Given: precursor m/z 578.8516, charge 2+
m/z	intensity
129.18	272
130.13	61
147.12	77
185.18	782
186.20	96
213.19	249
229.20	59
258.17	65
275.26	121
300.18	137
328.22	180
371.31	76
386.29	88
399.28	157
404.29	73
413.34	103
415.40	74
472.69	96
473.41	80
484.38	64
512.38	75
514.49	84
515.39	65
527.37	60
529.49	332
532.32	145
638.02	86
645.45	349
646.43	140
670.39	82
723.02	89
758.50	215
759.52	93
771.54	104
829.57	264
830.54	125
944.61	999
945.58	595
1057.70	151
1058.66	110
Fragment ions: {"y1 +K": 147.12, "y2 +K": 275.26, "y3 +E": 404.29, "y4 +Q": 532.32, "y5 +I": 645.45, "y6 +I": 758.50, "y7 +A": 829.57, "y7++": 415.40, "y8 +D": 944.61, "y8++": 472.69, "y9 +L": 1057.70, "y9++": 529.49, "b2 +VL": 213.19, "b3 +D": 328.22, "b4 +A": 399.28, "b5 +I": 512.38, "y1-H2O": 129.18, "y2-NH3": 258.17, "y3-H2O": 386.29, "a2": 185.18, "a3": 300.18, "a4": 371.31, "a5": 484.38, "y5 isotope": 646.43, "y6 isotope": 759.52, "y7 isotope": 830.54, "y8 isotope": 945.58, "y9 isotope": 1058.66}
Top hit: VLDAIIQEKK (0.99)
Mods: none
Formula: C52H93N13O16
Error: +2.0 ppm
Backbone bonds with an ion: 9 of 9
Protein: Structural maintenance of chromosomes protein 4 (SMC4, Q9NTJ3)
Position in protein: 599-608
Species: Homo sapiens
Measured neutral mass: 1155.689 Da

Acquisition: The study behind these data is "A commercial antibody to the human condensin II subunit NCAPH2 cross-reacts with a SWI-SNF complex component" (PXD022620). organism=Homo sapiens. Protease used: trypsin. Which fragmentation method? HCD. MS2 resolution: low (0.5 m/z tolerance).